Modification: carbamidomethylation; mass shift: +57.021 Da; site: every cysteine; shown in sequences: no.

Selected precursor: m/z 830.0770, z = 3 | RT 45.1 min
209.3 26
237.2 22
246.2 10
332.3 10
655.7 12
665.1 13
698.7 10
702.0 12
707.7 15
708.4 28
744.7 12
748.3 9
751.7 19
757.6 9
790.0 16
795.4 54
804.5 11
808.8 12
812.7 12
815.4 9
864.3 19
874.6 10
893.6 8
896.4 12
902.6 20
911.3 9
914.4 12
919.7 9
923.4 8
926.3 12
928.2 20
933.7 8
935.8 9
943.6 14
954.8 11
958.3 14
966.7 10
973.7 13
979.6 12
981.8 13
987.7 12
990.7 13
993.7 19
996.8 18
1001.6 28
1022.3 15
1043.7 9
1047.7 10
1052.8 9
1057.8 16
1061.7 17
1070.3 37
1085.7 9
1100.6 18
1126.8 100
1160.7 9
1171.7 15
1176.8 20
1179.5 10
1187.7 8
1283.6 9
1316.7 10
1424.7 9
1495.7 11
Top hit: HVLCQNLQAYTARCQAAGAEVK
Assignment confidence: high, 99%
Chemical formula: C104H170N34O33S2
Calculated monoisotopic mass: 2487.2111 Da
Precursor error: -0.8 ppm
Backbone bonds with an ion: 14 of 21
Protein match: IgGFc-binding protein-like (LOC110091486, A0A6J0VEL6)
Protein positions: 1189-1210
Taxon: Pogona vitticeps
Order taken from the database: H1-V2, C4-Q5, N6-L7, Y10-T11, A12-R13, C14-A16
Fragment annotation: y2 = 246.2; y9 = 933.7; y11 = 1160.7; y13 = 1424.7; y14 = 1495.7; y15++ = 812.7; y17++ = 926.3; y19++ = 1070.3; y20++ = 1126.8; y20+++ = 751.7; b2 = 237.2; b11++ = 665.1; b16++ = 958.3; b17++ = 993.7; b18++ = 1022.3; b19++ = 1057.8; b21++ = 1171.7

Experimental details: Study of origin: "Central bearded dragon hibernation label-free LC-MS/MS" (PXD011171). Taxon: Pogona vitticeps. Proteolysis was carried out with trypsin. The spectra were recorded on Orbitrap Fusion Lumos. Fragment m/z values are accurate only to about 0.5.